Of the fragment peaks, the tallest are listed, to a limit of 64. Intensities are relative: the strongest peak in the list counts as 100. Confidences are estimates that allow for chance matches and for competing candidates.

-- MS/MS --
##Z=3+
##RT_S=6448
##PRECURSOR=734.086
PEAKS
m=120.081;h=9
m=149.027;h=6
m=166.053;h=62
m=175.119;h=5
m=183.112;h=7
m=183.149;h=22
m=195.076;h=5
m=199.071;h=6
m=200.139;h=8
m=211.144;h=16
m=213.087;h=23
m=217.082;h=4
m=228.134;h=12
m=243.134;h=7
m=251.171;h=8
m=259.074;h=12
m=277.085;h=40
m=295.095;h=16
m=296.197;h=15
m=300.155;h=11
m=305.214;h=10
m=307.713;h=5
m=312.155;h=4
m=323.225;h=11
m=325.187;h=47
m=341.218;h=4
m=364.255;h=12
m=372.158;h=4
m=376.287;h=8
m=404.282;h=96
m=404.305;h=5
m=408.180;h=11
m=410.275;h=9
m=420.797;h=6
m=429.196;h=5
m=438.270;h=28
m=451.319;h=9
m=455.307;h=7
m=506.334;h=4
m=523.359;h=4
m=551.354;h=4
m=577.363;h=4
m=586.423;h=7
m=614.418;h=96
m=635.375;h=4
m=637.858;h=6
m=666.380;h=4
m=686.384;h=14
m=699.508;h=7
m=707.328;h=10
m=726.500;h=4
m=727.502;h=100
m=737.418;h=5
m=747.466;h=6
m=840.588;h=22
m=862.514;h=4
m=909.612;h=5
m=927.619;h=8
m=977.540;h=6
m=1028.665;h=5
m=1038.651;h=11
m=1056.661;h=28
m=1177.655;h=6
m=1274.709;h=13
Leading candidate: [TMTpro]-VPLLLSEPINIIDALEM[Oxidation] - 99%
Modifications: a TMTpro tag on the N-terminus and oxidation on M17
Chemical formula: C94[13C]7H171N19[15N]2O30S
Bonds covered: 10 of 16
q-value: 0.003
Protein: Apolipoprotein B-100 (APOB, P04114)
Position in protein: 2026-2042
Taxon: Homo sapiens
Measured neutral mass: 2199.236 Da
Cleavage: one end was not made by the enzyme
Order taken from the database: P2-L3, P8-I11, I12-A14
Annotation: 166.053 y1; 183.149 internal-PL-CO; 199.071 internal-SE-H2O; 200.139 internal-IN-CO; 211.144 internal-PL; 217.082 internal-SE; 228.134 internal-IN; 243.134 internal-LE; 277.085 y2-H2O; 295.095 y2; 300.155 internal-IDA; 305.214 tag ion; 325.187 internal-PIN; 341.218 internal-INI; 376.287 a1; 404.282 b1; 408.180 y3; 429.196 internal-DALE; 438.270 internal-PINI; 551.354 internal-PINII; 586.423 a3; 614.418 b3; 666.380 internal-PINIID; 699.508 a4; 707.328 y6; 727.502 b4; 840.588 b5; 909.612 b6-H2O; 927.619 b6; 1028.665 a7; 1038.651 b7-H2O; 1056.661 b7

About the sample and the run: Taxonomy: Homo sapiens. Digestion: trypsin. The spectra come from Orbitrap Exploris 480, and fragmentation was by HCD.